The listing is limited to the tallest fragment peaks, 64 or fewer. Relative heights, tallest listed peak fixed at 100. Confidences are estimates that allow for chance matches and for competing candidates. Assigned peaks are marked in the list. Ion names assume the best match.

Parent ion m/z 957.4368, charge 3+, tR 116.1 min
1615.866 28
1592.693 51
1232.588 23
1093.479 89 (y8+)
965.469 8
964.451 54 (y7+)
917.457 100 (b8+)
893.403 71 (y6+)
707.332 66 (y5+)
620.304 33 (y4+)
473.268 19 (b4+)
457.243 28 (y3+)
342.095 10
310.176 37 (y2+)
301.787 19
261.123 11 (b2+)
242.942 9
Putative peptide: YPIVSIEDPFAEDDWEAWSYFYK - strong, 90%
Theoretical neutral mass: 2869.2799 Da; Precursor mass error: +3.0 ppm; Cleavages seen: 10 of 22; Protein: Enolase (SMACR_00379, A0A8S8ZQ61); Organism: Sordaria macrospora; Residues whose order the peaks leave open: Y1-P2, I3-V4, S5-D8, P9-W15, Y22-K23

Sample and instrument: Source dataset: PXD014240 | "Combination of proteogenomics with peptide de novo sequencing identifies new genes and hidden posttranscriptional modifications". organism=Sordaria macrospora. Sample conditions: strain: R19027 (wild type); genotype: wild type; genome: PRJNA391581; material: mycelium; time: 7 days; medium: BMM liquid medium; method: trypsin digestion, pH 8. Digestion enzyme: trypsin.